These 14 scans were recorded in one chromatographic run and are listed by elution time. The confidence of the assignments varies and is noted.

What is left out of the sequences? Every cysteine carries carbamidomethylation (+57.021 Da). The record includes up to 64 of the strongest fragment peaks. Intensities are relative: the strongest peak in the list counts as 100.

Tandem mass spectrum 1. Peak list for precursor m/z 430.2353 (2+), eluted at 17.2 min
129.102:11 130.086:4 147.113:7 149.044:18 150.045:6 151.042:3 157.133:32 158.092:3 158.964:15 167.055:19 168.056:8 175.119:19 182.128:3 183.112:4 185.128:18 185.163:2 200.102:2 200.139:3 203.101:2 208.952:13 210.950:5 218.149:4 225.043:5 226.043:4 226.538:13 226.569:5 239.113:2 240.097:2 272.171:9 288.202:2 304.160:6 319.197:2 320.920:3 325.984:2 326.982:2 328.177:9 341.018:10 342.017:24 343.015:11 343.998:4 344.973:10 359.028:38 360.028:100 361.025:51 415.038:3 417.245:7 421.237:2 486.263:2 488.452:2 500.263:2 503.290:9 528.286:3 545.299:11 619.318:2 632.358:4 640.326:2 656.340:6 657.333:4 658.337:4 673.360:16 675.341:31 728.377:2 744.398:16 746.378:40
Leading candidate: IAGDNTLR, likely, 70%; or other, long shot, 30%
Assigned peaks: 746.378 y7+, 157.133 a2+, 675.341 y6+, 175.119 y1+, 185.128 b2+, 503.290 y4+, 657.333 y6-H2O+, 158.092 y1-NH3+, 288.202 y2+, 486.263 y4-NH3+
Likely co-fragmented peptide: LAQQLER/2 at m/z 429.25, with 304.160 y2+, 417.245 y3+, 545.299 y4+, 673.360 y5+, 744.398 y6+

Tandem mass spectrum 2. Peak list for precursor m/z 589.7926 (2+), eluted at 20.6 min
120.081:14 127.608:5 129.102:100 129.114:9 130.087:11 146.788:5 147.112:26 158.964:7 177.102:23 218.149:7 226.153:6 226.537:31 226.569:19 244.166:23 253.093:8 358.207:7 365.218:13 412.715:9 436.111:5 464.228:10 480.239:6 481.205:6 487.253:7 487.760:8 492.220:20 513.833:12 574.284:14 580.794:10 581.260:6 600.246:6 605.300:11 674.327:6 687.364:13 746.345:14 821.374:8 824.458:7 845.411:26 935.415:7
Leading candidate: no peptide assigned

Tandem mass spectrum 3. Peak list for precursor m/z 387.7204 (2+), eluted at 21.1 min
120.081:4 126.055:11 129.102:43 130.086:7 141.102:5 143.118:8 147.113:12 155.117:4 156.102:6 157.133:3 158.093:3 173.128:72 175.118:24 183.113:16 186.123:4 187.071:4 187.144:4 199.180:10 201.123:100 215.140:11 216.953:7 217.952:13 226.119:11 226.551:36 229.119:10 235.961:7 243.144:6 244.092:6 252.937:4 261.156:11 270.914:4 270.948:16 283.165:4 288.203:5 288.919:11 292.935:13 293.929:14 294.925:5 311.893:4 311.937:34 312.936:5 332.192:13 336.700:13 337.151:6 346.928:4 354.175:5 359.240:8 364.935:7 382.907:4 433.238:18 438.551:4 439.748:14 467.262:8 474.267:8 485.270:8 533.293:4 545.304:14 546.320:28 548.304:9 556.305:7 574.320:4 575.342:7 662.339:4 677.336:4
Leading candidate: none found

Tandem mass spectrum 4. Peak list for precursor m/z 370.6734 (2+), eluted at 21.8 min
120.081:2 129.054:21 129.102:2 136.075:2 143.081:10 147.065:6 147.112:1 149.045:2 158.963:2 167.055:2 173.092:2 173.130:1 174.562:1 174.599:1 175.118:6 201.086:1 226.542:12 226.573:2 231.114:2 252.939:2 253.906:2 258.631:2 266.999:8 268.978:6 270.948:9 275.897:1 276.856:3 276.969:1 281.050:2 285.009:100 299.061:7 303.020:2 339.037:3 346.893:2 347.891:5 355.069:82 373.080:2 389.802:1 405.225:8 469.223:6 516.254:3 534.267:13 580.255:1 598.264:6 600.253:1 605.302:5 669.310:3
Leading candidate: unidentified

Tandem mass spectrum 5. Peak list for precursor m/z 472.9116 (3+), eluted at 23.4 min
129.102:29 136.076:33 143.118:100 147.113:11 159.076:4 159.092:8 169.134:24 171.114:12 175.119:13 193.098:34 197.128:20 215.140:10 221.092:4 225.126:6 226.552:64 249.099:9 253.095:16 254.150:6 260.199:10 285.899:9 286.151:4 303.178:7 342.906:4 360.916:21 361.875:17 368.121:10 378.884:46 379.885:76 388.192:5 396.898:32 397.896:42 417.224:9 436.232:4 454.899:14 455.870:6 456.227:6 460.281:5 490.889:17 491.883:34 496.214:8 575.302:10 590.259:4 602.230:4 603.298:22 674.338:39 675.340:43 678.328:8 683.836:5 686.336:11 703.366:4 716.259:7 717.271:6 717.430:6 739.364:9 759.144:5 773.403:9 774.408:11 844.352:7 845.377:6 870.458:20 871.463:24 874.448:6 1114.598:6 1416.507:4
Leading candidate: none found

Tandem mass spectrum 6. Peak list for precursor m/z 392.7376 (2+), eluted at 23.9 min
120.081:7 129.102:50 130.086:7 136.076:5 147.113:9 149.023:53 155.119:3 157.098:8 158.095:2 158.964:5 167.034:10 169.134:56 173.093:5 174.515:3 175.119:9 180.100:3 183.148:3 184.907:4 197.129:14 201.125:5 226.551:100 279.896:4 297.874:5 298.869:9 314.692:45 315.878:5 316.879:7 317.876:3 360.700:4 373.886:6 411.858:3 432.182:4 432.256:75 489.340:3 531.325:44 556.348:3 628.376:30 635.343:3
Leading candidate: none found

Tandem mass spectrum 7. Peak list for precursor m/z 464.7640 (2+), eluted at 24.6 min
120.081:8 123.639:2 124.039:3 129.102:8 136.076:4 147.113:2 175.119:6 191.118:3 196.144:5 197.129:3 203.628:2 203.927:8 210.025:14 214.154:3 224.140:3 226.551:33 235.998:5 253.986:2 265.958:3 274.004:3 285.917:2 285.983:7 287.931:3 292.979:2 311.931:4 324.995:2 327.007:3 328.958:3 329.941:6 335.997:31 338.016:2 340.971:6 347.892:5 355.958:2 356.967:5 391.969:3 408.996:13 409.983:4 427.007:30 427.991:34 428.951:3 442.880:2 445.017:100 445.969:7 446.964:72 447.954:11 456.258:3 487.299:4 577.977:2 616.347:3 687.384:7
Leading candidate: QLAEALQR, likely, 70%; or other, long shot, 30%
Assigned peaks: 687.384 y6+, 175.119 y1+, 487.299 y4+, 214.154 a2+, 456.258 parent-NH3++, 224.140 b2-H2O+, 616.347 y5+

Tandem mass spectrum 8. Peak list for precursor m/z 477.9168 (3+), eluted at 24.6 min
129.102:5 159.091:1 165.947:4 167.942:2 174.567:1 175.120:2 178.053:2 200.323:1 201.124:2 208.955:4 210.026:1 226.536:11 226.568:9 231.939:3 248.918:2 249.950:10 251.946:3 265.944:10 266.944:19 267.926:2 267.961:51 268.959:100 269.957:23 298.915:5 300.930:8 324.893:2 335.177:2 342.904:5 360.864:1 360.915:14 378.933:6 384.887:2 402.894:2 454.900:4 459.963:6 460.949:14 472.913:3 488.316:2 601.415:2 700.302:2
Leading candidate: no peptide assigned

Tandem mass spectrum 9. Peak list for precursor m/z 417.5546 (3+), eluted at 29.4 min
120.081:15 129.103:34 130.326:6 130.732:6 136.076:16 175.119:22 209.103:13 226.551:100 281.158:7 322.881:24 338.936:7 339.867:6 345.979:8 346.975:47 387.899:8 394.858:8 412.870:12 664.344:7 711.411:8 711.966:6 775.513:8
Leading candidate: no reliable match

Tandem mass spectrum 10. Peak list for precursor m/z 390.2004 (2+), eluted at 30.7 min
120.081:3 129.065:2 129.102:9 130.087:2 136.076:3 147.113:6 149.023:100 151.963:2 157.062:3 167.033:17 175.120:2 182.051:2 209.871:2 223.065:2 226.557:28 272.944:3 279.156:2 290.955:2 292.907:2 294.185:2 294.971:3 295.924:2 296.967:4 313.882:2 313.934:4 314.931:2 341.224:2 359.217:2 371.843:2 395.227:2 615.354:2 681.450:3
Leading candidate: no reliable match

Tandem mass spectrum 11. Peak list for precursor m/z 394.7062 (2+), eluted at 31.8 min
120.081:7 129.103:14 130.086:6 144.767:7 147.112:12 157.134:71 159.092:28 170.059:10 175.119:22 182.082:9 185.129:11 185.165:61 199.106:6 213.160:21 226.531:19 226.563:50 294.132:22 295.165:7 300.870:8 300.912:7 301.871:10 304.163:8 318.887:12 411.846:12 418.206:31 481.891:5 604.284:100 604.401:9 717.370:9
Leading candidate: ALWDAGR, likely, 70%; or other, long shot, 30%
Assigned peaks: 604.284 y5+, 157.134 a2+, 418.206 y4+, 159.092 W immonium, 175.119 y1+, 294.132 y5-NH3++, 185.129 b2+, 717.370 y6+

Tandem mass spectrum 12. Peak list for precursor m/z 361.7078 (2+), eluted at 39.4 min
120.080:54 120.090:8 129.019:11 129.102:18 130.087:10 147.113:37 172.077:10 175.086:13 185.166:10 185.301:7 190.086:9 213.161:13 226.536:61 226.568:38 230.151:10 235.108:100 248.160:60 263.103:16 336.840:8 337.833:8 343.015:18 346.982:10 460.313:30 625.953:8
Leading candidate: no confident match

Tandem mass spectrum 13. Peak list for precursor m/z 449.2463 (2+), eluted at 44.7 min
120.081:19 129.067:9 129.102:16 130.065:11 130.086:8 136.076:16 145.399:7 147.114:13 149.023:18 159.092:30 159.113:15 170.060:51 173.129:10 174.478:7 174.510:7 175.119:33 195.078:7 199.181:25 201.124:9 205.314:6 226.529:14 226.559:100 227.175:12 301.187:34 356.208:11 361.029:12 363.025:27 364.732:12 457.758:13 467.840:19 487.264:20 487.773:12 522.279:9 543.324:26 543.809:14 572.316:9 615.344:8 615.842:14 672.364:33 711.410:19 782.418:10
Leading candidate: unassigned

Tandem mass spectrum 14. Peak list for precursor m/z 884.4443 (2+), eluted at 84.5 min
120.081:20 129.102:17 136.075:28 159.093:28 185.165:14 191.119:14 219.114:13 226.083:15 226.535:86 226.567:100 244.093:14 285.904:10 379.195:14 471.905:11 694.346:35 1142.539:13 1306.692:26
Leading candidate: AFNEPGYLETLTGLDK, toss-up, 60%; or other, toss-up, 40%
Assigned peaks: 136.075 Y immonium, 1306.692 y12+, 120.081 F immonium, 129.102 y1-H2O+, 191.119 a2+, 219.114 b2+

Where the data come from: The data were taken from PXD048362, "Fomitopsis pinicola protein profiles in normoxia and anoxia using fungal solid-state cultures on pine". The analysed material came from Fomitopsis pinicola. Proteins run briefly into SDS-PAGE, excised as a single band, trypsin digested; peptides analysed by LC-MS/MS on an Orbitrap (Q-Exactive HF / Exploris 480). Peptides were generated by digestion with trypsin. For these measurements the instrument was Orbitrap Exploris 480.